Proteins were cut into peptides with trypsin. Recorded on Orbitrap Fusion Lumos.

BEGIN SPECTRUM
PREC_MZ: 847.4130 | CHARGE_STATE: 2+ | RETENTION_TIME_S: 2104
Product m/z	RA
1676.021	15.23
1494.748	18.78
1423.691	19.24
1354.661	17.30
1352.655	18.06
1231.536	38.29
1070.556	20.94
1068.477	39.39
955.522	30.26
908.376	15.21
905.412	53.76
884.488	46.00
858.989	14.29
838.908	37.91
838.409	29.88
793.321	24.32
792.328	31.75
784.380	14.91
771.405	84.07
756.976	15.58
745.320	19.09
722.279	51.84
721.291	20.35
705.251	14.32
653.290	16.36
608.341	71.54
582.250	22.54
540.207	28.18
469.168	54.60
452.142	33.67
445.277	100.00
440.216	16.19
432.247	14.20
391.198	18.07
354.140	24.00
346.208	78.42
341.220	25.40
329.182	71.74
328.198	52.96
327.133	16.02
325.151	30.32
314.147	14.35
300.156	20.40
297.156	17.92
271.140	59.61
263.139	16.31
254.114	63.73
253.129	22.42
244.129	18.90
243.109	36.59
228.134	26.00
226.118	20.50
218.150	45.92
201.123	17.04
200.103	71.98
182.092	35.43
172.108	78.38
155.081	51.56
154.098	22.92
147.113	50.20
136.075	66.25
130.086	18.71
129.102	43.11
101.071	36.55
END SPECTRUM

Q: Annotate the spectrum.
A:
147.113,y1 +K
218.150,y2 +A
346.208,y3 +Q
445.277,y4 +V
608.341,y5 +Y
771.405,y6 +Y
884.488,y7 +L
955.522,y8 +A
1070.556,y9 +D
254.114,b3 +[Gln->pyro-Glu]-QAA
325.151,b4 +A
129.102,y1-H2O
130.086,y1-NH3
201.123,y2-NH3
328.198,y3-H2O
329.182,y3-NH3
1352.655,y12-NH3
1423.691,y13-NH3
721.291,b8-H2O
722.279,b8-NH3
792.328,b9-H2O
905.412,b10-H2O
1068.477,b11-H2O
1231.536,b12-H2O
155.081,a2
226.118,a3
297.156,a4
838.409,p-H2O++
838.908,p-NH3++
172.108,int. QA-CO
200.103,int. QA
228.134,int. VQ
243.109,int. ANG
263.139,int. YV
300.156,int. DAL
314.147,int. AANG
327.133,int. YY
391.198,int. YVQ
440.216,int. LYY
101.071,immonium Q
136.075,immonium Y

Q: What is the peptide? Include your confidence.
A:
  [Gln->pyro-Glu]-QAAANGQDALYYVQAK 0.99

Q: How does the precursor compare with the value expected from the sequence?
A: Calculated m/z: 847.4127; error: +0.4 ppm.

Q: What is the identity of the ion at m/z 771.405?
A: Peak m/z 771.405 -> y6: the last 6 residues (YYVQAK), charge 1+.